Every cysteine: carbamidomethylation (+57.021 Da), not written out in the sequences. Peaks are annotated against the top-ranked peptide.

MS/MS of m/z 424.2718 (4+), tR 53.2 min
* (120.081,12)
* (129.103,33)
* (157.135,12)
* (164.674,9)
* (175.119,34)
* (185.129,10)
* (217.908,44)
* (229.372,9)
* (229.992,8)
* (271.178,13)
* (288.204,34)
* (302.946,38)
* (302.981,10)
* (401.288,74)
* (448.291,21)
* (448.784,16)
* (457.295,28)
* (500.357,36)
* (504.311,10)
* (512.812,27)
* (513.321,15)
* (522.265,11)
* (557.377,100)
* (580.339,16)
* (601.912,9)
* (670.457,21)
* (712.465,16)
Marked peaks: {"y_1 +R": 175.12, "y_2 +L": 288.20, "y_3 +I": 401.29, "y_4 +V": 500.36, "y_5 +G": 557.38, "y_6 +I": 670.46, "b_2 +LA": 185.13, "b_7": 712.47, "b_9++ +PS": 448.78, "b_10++ +Q": 512.81, "y_2-NH3": 271.18, "a_2": 157.14}
Proposed sequence: LAKKGLTPSQIGVILR, 99%
Explained intensity: 59%
Backbone bonds with an ion: 9 of 15
Protein match: Small ribosomal subunit protein uS15 (RPS13, P62277)
Position in protein: 40-55
Species: Homo sapiens
Precursor neutral mass: 1693.058 Da
Residues the ladder does not order: L1-A2, K3-T7, P8-S9

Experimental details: The sample was obtained from Homo sapiens. Affinity purification–mass spectrometry to identify interaction partners of the histone acetyltransferase KAT6A. FLAG-HA-tagged wild-type KAT6A, a winged helix WH1 KQ-AA DNA-binding mutant and a FLAG-HA-GFP control were stably expressed in HEK293 cells and immunoprecipitated, in biological triplicates. The sample: strain: HEK293; material: cells; extract: FLAG immunoprecipitation. Proteolysis was carried out with trypsin. Mass spectrometer Q Exactive HF, fragmentation HCD.